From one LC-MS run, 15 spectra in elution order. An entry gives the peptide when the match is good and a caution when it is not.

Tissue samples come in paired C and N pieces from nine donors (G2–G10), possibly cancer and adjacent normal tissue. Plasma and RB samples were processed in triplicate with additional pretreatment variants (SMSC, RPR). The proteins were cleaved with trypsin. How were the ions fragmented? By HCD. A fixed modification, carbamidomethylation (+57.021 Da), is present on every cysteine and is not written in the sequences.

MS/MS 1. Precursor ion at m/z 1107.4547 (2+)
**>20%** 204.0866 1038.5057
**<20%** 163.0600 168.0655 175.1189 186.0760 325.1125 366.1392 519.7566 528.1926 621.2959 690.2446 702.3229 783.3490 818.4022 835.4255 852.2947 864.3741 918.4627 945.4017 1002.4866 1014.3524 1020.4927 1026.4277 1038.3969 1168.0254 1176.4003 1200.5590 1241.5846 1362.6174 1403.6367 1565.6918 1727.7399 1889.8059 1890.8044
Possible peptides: no peptide assigned

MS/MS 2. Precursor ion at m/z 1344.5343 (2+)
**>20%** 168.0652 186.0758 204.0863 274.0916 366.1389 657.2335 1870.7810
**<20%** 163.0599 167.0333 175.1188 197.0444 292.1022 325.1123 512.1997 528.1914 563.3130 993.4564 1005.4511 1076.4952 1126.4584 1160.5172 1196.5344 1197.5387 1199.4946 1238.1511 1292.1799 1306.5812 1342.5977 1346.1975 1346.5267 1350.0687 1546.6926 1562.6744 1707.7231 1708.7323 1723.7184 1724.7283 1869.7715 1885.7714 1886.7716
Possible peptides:
1. N(HexNAc3Hex4Fuc1NeuAc1)NSDISSTR 90%
Peaks accounted for: y_1 = 175.1188, y_5 = 563.3130, ox HexNAc-2H2O = 168.0652, ox HexNAc-H2O = 186.0758, ox HexNAc = 204.0863, ox NeuAc-H2O = 274.0916, ox NeuAc = 292.1022, ox HexHexNAc = 366.1389, ox HexHexNAcFuc = 512.1997, ox Hex2HexNAc = 528.1914, ox HexHexNAcNeuAc = 657.2335, Y0 = 993.4564, Y1 = 1196.5344, Y1+Fuc = 1342.5977, Y4 = 1723.7184, Y5 = 1885.7714, Y1 iso1 = 1197.5387, Y4 iso1 = 1724.7283

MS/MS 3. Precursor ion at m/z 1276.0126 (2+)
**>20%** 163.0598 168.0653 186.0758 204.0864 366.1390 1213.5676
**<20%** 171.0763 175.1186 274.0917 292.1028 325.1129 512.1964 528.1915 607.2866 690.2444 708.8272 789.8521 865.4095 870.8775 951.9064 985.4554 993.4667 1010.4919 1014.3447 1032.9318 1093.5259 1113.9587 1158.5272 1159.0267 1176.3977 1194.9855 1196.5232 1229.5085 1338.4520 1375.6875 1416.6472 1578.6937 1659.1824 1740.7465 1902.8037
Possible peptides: unassigned

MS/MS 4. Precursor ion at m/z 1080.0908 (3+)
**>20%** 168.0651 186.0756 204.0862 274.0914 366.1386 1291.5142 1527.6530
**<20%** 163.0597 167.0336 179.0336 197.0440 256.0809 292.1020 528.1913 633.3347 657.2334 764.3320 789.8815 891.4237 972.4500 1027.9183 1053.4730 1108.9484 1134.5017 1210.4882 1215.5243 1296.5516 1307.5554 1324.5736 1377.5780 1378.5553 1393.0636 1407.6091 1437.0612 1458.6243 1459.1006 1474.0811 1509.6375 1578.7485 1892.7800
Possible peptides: not identified

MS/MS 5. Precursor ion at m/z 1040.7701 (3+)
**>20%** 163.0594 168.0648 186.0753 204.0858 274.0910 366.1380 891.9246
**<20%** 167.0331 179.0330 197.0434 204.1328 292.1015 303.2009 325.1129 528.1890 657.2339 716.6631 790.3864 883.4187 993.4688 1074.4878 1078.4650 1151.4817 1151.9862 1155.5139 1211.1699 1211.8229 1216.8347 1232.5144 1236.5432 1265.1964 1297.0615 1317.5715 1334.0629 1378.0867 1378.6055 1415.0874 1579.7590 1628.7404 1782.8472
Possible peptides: not identified

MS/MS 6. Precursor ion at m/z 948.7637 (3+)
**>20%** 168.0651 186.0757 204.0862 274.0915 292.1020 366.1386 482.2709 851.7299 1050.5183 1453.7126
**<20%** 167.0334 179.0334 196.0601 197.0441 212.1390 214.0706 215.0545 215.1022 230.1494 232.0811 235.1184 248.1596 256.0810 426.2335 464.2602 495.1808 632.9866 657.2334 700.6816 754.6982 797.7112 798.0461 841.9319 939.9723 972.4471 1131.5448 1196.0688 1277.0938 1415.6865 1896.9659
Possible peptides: unassigned

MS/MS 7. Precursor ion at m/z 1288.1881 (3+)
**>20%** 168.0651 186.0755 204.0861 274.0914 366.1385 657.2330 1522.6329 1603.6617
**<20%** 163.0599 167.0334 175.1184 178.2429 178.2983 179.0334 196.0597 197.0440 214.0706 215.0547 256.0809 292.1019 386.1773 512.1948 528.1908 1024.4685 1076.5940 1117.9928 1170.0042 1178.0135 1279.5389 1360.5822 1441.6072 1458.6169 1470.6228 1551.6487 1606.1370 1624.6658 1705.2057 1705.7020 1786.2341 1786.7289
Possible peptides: no reliable match

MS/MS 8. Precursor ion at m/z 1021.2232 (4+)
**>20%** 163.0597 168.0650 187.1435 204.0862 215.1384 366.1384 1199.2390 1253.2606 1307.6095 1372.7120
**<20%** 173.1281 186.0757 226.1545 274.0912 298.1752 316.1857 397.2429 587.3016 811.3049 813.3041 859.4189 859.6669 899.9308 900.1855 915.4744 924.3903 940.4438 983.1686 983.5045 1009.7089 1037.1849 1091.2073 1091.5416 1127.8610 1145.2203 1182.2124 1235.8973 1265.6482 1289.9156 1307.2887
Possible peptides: no peptide assigned

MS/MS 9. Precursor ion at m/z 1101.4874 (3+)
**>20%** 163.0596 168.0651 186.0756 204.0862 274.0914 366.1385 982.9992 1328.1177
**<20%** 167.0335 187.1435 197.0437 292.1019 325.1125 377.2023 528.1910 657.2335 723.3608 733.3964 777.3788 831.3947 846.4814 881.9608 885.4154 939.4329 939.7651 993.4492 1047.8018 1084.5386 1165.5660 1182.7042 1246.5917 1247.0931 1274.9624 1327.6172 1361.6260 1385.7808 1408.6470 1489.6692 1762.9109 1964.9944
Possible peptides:
1. VPLQSAHLYYNVTEK with an N-glycan of about 1541 Da, composition not settled 90%
Peaks accounted for: y_3 = 377.2023, b_7 = 733.3964, b_8 = 846.4814, ox HexNAc-2H2O = 168.0651, ox HexNAc-H2O = 186.0756, ox HexNAc = 204.0862, ox HexHexNAc = 366.1385, ox Hex2HexNAc = 528.1910, Y2(3+) = 723.3608, Y3(3+) = 777.3788, Y4(3+) = 831.3947, Y5(3+) = 885.4154, Y1(2+) = 982.9992, Y2(2+) = 1084.5386, Y3(2+) = 1165.5660, Y4(2+) = 1246.5917, Y5(2+) = 1327.6172, Y1 = 1964.9944, Y4(2+) iso1 = 1247.0931, Y5(2+) iso1 = 1328.1177

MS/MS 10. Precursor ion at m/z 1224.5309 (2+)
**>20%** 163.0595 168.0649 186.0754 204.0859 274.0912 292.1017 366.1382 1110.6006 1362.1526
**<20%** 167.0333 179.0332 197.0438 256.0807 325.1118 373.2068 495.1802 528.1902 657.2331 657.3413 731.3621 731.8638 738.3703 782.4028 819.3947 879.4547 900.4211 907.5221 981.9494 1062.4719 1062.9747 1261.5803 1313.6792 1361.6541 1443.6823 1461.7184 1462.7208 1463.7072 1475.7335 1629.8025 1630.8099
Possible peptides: no peptide assigned

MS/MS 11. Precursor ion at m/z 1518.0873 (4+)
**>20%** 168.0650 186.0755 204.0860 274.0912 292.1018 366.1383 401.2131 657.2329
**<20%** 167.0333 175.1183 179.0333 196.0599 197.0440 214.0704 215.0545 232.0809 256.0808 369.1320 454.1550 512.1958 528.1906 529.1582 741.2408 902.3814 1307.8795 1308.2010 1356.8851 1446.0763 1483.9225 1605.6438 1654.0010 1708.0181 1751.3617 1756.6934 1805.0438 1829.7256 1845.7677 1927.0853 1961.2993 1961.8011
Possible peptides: none found

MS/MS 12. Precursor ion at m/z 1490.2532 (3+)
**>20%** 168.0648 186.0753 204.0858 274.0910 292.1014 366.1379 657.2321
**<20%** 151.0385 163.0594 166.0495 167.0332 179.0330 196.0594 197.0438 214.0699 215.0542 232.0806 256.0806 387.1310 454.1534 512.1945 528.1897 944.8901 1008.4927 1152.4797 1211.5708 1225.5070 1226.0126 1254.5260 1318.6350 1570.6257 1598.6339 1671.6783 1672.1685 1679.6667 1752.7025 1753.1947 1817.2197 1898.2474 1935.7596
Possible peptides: unknown

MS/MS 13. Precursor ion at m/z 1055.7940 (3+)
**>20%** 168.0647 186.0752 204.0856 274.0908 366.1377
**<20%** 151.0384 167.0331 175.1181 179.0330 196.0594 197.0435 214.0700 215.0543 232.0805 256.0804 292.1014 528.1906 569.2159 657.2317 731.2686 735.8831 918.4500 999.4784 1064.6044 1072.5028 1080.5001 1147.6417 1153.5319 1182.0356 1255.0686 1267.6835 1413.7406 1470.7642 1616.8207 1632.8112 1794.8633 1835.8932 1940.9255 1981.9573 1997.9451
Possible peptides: unknown

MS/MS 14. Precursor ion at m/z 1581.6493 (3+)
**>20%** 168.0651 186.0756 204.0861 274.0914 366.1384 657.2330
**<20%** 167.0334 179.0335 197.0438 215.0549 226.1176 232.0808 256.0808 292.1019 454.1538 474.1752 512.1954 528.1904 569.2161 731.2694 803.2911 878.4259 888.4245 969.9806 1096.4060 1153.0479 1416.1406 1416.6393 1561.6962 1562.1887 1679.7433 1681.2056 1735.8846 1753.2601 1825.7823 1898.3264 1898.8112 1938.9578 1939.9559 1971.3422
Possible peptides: none found

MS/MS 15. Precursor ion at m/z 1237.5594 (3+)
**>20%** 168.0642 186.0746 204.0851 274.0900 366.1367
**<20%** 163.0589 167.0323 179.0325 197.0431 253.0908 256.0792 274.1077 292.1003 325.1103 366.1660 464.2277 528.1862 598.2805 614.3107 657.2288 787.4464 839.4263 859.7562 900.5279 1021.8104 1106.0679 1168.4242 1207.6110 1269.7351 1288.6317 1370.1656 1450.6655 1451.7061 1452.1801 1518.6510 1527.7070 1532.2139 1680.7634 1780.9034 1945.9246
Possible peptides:
1. DHNATSILQQLPLLSAMR, glycosylated (about 1703 Da of glycan, composition uncertain) 90%
Peaks accounted for: y_4 = 464.2277, y_7 = 787.4464, y_8 = 900.5279, y_11 = 1269.7351, b_2 = 253.0908, ox HexNAc-2H2O = 168.0642, ox HexNAc-H2O = 186.0746, ox HexNAc = 204.0851, ox HexHexNAc = 366.1367, ox Hex2HexNAc = 528.1862, Y1(2+) = 1106.0679, Y2(2+) = 1207.6110, Y3(2+) = 1288.6317